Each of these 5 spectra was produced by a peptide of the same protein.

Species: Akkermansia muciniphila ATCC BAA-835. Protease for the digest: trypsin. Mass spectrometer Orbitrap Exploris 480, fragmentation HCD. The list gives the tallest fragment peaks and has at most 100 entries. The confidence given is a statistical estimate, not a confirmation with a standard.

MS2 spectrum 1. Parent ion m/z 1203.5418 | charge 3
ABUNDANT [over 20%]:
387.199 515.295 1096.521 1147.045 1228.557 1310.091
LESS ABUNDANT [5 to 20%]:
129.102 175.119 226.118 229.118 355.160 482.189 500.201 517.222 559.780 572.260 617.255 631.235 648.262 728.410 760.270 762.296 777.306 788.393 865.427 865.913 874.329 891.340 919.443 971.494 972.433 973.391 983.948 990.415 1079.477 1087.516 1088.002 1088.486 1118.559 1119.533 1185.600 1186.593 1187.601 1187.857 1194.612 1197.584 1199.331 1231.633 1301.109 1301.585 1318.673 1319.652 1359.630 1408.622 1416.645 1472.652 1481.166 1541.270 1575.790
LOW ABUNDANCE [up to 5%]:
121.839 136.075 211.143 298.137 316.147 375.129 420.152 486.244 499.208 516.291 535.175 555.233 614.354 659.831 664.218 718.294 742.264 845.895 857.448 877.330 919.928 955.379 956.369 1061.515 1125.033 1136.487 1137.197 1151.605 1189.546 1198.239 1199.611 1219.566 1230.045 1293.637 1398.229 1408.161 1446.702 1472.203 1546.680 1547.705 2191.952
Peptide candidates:
1. LDSSNMENVYYTPQEFDEQSLFNENVKPDR | 99%
Marked peaks: 136.075 [Imm-Y]; 175.119 [y1]; 226.118 [int(PQ)]; 229.118 [b2]; 298.137 [b3-H2O]; 316.147 [b3]; 355.160 [int(PQE)]; 375.129 [int(NME)]; 387.199 [y3]; 420.152 [int(SSNM)]; 486.244 [y8++]; 499.208 [b5-H2O]; 500.201 [b5-NH3]; 515.295 [y4]; 517.222 [b5]; 559.780 [y9++]; 614.354 [y5]; 617.255 [int(PQEFD)]; 631.235 [b6-NH3]; 648.262 [b6]; 659.831 [y11++]; 728.410 [y6]; 760.270 [b7-NH3]; 777.306 [b7]; 788.393 [y13++]; 845.895 [y14++]; 857.448 [y7]; 874.329 [b8-NH3]; 891.340 [b8]; 919.443 [y15++]; 971.494 [y8]; 973.391 [b9-NH3]; 983.948 [y16++]; 990.415 [b9]; 1087.516 [y18-H2O++]; 1088.002 [y18-NH3++]; 1096.521 [y18++]; 1118.559 [y9]; 1147.045 [y19++]; 1219.566 [y20-H2O++]; 1228.557 [y20++]; 1231.633 [y10]; 1301.109 [y21-H2O++]; 1301.585 [y21-NH3++]; 1310.091 [y21++]; 1318.673 [y11]; 1359.630 [y22++]; 1408.161 [y23-NH3++]; 1416.645 [y23++]; 1446.702 [y12]; 1472.203 [y24-H2O++]; 1472.652 [y24-NH3++]; 1481.166 [y24++]; 1546.680 [y25++]; 1575.790 [y13]

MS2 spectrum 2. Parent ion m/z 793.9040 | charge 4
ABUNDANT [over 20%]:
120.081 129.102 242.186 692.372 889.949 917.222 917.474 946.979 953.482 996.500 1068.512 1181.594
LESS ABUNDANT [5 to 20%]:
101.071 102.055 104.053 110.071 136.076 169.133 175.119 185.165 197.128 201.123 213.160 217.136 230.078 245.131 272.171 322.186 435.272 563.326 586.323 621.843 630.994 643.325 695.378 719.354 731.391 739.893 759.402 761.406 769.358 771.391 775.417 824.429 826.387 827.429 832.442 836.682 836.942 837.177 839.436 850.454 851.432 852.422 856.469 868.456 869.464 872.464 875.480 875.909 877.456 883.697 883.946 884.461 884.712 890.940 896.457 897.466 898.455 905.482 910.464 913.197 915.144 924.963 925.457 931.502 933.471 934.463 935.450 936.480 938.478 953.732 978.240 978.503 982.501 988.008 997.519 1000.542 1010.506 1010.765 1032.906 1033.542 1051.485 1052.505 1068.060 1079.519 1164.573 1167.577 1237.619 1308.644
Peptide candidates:
1. LKPVYFVMRDASAANDNVIDNFEQIFR | 99%
Marked peaks: 101.071 [Imm-Q]; 102.055 [Imm-E]; 104.053 [Imm-M]; 120.081 [Imm-F]; 136.076 [Imm-Y]; 175.119 [y1]; 242.186 [b2]; 322.186 [y2]; 435.272 [y3]; 563.326 [y4]; 692.372 [y5]; 695.378 [b12-H2O++]; 731.391 [b13-NH3++]; 739.893 [b13++]; 775.417 [b14++]; 832.442 [b15++]; 839.436 [y6]; 889.949 [b16++]; 946.979 [b17++]; 953.482 [y7]; 996.500 [b18++]; 1051.485 [y8-NH3]; 1068.512 [y8]; 1164.573 [y9-NH3]; 1167.577 [b21++]; 1181.594 [y9]

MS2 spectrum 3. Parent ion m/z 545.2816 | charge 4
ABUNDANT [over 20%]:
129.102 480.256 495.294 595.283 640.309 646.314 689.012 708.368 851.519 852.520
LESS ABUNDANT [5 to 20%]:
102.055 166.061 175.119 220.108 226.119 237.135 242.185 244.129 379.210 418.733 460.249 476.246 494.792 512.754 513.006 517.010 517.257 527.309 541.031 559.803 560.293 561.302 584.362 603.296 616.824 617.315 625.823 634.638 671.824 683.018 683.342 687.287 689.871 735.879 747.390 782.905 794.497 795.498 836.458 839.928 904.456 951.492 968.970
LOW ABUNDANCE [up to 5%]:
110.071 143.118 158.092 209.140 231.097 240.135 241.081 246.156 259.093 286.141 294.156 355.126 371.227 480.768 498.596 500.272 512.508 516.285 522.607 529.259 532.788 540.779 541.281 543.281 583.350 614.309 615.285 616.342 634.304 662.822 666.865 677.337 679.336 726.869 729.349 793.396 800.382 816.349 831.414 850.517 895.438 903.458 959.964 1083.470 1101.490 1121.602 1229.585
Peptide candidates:
1. IKEENADKEGIDKLDTGFR | 99%
Marked peaks: 102.055 [Imm-E]; 158.092 [y1-NH3]; 175.119 [y1]; 231.097 [int(EE-CO)]; 241.081 [int(EE-H2O)]; 242.185 [b2]; 244.129 [int(DK)]; 259.093 [int(EE)]; 286.141 [int(GID)]; 371.227 [b3]; 379.210 [y3]; 418.733 [y7++]; 460.249 [y12+++]; 476.246 [y8++]; 480.256 [y4]; 498.596 [y13+++]; 500.272 [b4]; 517.010 [y18++++]; 517.257 [y18++++ M+1]; 529.259 [b9++]; 532.788 [y9++]; 540.779 [precursor-H2O++++]; 541.031 [precursor-NH3++++]; 541.281 [precursor-NH3++++ M+1]; 560.293 [y15+++]; 561.302 [y10++]; 595.283 [y5]; 603.296 [y16+++]; 614.309 [b5]; 616.824 [y11-H2O++]; 617.315 [y11-NH3++]; 625.823 [y11++]; 646.314 [y17+++]; 662.822 [b12-H2O++]; 671.824 [b12++]; 689.012 [y18+++]; 689.871 [y12++]; 708.368 [y6]; 726.869 [b13-H2O++]; 735.879 [b13++]; 747.390 [y13++]; 782.905 [y14++]; 800.382 [b7]; 831.414 [y15-NH3++]; 836.458 [y7]; 839.928 [y15++]; 895.438 [y16-H2O++]; 904.456 [y16++]; 951.492 [y8]; 959.964 [y17-H2O++]; 968.970 [y17++]; 1121.602 [y10]

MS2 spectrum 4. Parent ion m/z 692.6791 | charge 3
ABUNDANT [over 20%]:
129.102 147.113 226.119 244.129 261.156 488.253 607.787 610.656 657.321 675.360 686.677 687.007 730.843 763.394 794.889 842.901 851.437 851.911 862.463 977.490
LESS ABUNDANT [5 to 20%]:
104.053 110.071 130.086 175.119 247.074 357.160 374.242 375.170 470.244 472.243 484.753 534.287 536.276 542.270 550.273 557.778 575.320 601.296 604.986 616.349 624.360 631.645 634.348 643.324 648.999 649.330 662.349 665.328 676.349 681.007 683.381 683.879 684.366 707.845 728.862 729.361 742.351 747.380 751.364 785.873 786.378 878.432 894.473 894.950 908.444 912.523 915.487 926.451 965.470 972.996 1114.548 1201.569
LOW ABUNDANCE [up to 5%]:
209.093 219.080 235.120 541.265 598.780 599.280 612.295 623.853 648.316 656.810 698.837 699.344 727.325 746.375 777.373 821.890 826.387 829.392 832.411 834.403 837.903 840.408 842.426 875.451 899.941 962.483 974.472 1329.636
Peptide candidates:
1. MDKLKMQSHDVTSSNINK | 99%
Marked peaks: 104.053 [Imm-M]; 110.071 [Imm-H]; 129.102 [y1-H2O]; 130.086 [y1-NH3]; 147.113 [y1]; 219.080 [a2]; 244.129 [y2-NH3]; 247.074 [b2]; 261.156 [y2]; 357.160 [b3-H2O]; 374.242 [y3]; 375.170 [b3]; 470.244 [b4-H2O]; 488.253 [b4]; 541.265 [b9-H2O++]; 550.273 [b9++]; 557.778 [y10++]; 575.320 [y5]; 598.780 [b10-H2O++]; 599.280 [b10-NH3++]; 601.296 [y11++]; 607.787 [b10++]; 610.656 [y16+++]; 616.349 [b5]; 648.316 [b11-H2O++]; 648.999 [y17+++]; 649.330 [y17+++ M+1]; 656.810 [y12-NH3++]; 657.321 [b11++]; 662.349 [y6]; 665.328 [y12++]; 686.677 [precursor-H2O+++]; 687.007 [precursor-NH3+++]; 698.837 [b12-H2O++]; 699.344 [b12-H2O++ M+1]; 707.845 [b12++]; 730.843 [y13++]; 742.351 [b13-H2O++]; 746.375 [y7-NH3]; 747.380 [b6]; 751.364 [b13++]; 763.394 [y7]; 785.873 [b14-H2O++]; 786.378 [b14-H2O++ M+1]; 794.889 [b14++]; 842.426 [y15-H2O++]; 842.901 [b15-H2O++]; 851.437 [y15++]; 851.911 [b15++]; 862.463 [y8]; 875.451 [b7]; 899.941 [b16-NH3++]; 908.444 [b16++]; 915.487 [y16++]; 962.483 [b8]; 965.470 [b17++]; 972.996 [y17++]; 977.490 [y9]; 1114.548 [y10]; 1201.569 [y11]; 1329.636 [y12]

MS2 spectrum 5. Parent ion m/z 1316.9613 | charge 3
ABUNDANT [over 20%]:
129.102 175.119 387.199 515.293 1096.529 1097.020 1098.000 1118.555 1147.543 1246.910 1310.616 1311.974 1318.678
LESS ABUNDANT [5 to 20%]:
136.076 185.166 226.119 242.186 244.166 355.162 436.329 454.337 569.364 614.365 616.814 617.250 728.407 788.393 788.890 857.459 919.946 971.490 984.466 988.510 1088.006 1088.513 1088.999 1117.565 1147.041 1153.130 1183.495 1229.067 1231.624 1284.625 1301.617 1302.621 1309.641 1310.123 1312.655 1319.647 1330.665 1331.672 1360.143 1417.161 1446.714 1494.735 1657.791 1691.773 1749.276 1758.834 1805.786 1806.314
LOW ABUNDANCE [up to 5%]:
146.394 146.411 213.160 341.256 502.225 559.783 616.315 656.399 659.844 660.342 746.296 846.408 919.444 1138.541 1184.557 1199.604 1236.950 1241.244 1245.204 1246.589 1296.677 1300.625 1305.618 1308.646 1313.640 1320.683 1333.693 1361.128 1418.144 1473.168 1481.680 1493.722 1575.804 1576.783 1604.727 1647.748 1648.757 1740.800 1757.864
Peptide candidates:
1. VLKLDSSNMENVYYTPQEFDEQSLFNENVKPDR | 99%
Marked peaks: 136.076 [Imm-Y]; 175.119 [y1]; 185.166 [a2]; 213.160 [b2]; 226.119 [int(PQ)]; 242.186 [int(LK)]; 341.256 [b3]; 355.162 [int(PQE)]; 387.199 [y3]; 436.329 [b4-H2O]; 454.337 [b4]; 515.293 [y4]; 559.783 [y9++]; 569.364 [b5]; 614.365 [y5]; 616.315 [b11++]; 616.814 [b11++ M+1]; 656.399 [b6]; 659.844 [y11++]; 660.342 [y11++ M+1]; 728.407 [y6]; 746.296 [int(PQEFDE)]; 788.393 [y13++]; 788.890 [y13++ M+1]; 857.459 [b8]; 919.444 [y15++]; 919.946 [y15++ M+1]; 971.490 [y8]; 988.510 [b9]; 1088.006 [y18-NH3++]; 1088.513 [y18-NH3++ M+1]; 1096.529 [y18++]; 1117.565 [b10]; 1118.555 [y9]; 1138.541 [y19-NH3++]; 1147.041 [y19++]; 1147.543 [y19++ M+1]; 1231.624 [y10]; 1310.123 [y21++]; 1310.616 [y21++ M+1]; 1312.655 [b12-H2O]; 1313.640 [b12-NH3]; 1318.678 [y11]; 1330.665 [b12]; 1331.672 [b12 M+1]; 1446.714 [y12]; 1493.722 [b13]; 1494.735 [b13 M+1]; 1575.804 [y13]; 1740.800 [b15-NH3]; 1757.864 [b15]

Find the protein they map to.
site-specific DNA-methyltransferase (adenine-specific) (Amuc_1521, B2ULF5).

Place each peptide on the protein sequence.
MDKLKMQSHDVTSSNINK (1-18), IKEENADKEGIDKLDTGFR (486-504), VLKLDSSNMENVYYTPQEFDEQSLFNENVKPDR (505-537), LDSSNMENVYYTPQEFDEQSLFNENVKPDR (508-537), LKPVYFVMRDASAANDNVIDNFEQIFR (595-621).

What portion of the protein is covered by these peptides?
Residues covered: 97; residues in the protein: 632; coverage: 15%.